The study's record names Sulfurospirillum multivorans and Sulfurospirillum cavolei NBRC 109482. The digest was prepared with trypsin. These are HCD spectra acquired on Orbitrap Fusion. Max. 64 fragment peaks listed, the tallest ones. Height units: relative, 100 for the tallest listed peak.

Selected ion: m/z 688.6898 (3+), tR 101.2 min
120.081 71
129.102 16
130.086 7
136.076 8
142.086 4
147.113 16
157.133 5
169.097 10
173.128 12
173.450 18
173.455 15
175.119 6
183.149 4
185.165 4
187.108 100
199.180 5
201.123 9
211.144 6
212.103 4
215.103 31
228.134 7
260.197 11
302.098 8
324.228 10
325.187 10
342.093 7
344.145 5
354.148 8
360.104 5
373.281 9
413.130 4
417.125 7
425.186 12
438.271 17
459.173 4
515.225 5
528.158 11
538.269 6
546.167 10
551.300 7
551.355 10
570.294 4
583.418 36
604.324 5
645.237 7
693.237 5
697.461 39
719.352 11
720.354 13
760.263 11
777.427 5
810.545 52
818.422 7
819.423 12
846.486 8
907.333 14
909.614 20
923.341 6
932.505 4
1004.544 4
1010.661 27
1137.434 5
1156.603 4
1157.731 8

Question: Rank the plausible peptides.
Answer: DVEDDADFFTVLNPLIIK
Confidence: 99%

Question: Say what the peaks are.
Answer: 120.081 imm. F | 129.102 y1-18 | 130.086 y1-17 | 147.113 y1 | 173.128 int TV-28 | 183.149 int PL-28 | 187.108 a2 | 201.123 int TV | 211.144 int PL | 212.103 int NP | 215.103 b2 | 228.134 int LN | 260.197 y2 | 302.098 int DDA | 324.228 int PLI | 325.187 int LNP | 342.093 int EDD-18 | 344.145 b3 | 360.104 int EDD | 373.281 y3 | 417.125 int DDAD | 438.271 int LNPL | 459.173 b4 | 583.418 y5 | 645.237 b6 | 697.461 y6 | 760.263 b7 | 810.545 y7 | 907.333 b8 | 909.614 y8 | 1010.661 y9 | 1137.434 b10-18 | 1157.731 y10

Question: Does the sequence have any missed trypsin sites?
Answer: None.

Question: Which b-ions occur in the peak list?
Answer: b2, b3, b4, b6, b7 and b8.

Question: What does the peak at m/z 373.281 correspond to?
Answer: m/z 373.281 corresponds to y3, i.e. the last 3 residues (IIK), charge 1+.